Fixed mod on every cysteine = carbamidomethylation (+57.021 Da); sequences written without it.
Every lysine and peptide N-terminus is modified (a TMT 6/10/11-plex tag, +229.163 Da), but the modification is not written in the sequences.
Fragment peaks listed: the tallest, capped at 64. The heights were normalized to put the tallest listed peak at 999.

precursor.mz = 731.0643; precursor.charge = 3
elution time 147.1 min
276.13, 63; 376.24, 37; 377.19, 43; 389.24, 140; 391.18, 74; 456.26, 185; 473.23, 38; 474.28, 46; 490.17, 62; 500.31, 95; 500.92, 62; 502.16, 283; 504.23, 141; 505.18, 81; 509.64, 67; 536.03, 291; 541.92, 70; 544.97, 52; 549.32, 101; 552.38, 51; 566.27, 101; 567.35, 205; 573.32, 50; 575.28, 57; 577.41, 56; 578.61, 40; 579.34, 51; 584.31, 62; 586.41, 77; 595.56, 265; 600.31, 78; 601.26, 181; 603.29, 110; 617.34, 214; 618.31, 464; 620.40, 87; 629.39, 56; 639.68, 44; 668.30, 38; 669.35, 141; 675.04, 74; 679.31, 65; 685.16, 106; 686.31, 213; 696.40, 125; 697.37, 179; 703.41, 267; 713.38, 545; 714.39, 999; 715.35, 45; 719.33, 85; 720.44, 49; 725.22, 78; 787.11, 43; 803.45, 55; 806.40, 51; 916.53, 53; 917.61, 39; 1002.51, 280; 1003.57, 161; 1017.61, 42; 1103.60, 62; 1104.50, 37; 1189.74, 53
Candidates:
1. SFLPELTATPVVQCMLR [0.90]
Formula: C95[13C]4H164N23[15N]O27S2
Monoisotopic mass: 2190.1744 Da
Precursor error: -1.5 ppm
Matched intensity: 25%
Neutral mass: 2190.171 Da
Labelled peaks:
276.13, 63 = unknown; 376.24, 37 = unknown; 377.19, 43 = unknown; 389.24, 140 = unknown; 391.18, 74 = unknown; 456.26, 185 = unknown; 473.23, 38 = unknown; 474.28, 46 = unknown; 490.17, 62 = unknown; 500.31, 95 = unknown; 500.92, 62 = unknown; 502.16, 283 = y8^2+; 504.23, 141 = unknown; 505.18, 81 = unknown; 509.64, 67 = unknown; 536.03, 291 = b8-18^2+; 541.92, 70 = unknown; 544.97, 52 = b8^2+; 549.32, 101 = a3; 552.38, 51 = y9^2+; 566.27, 101 = unknown; 567.35, 205 = unknown; 573.32, 50 = unknown; 575.28, 57 = unknown; 577.41, 56 = b3; 578.61, 40 = unknown; 579.34, 51 = y4; 584.31, 62 = unknown; 586.41, 77 = unknown; 595.56, 265 = b9^2+; 600.31, 78 = unknown; 601.26, 181 = unknown; 603.29, 110 = unknown; 617.34, 214 = unknown; 618.31, 464 = unknown; 620.40, 87 = unknown; 629.39, 56 = unknown; 639.68, 44 = unknown; 668.30, 38 = unknown; 669.35, 141 = unknown; 675.04, 74 = unknown; 679.31, 65 = unknown; 685.16, 106 = unknown; 686.31, 213 = unknown; 696.40, 125 = unknown; 697.37, 179 = unknown; 703.41, 267 = unknown; 713.38, 545 = unknown; 714.39, 999 = unknown; 715.35, 45 = unknown; 719.33, 85 = unknown; 720.44, 49 = unknown; 725.22, 78 = unknown; 787.11, 43 = unknown; 803.45, 55 = b5; 806.40, 51 = y6; 916.53, 53 = b6; 917.61, 39 = b6 isotope; 1002.51, 280 = y8; 1003.57, 161 = y8 isotope; 1017.61, 42 = b7; 1103.60, 62 = y9; 1104.50, 37 = y9 isotope; 1189.74, 53 = b9

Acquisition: Organism(s): Homo sapiens. Protease for the digest: trypsin. Acquisition details: instrument Orbitrap Fusion Lumos, fragmentation CID. Fragment m/z values are accurate only to about 0.5.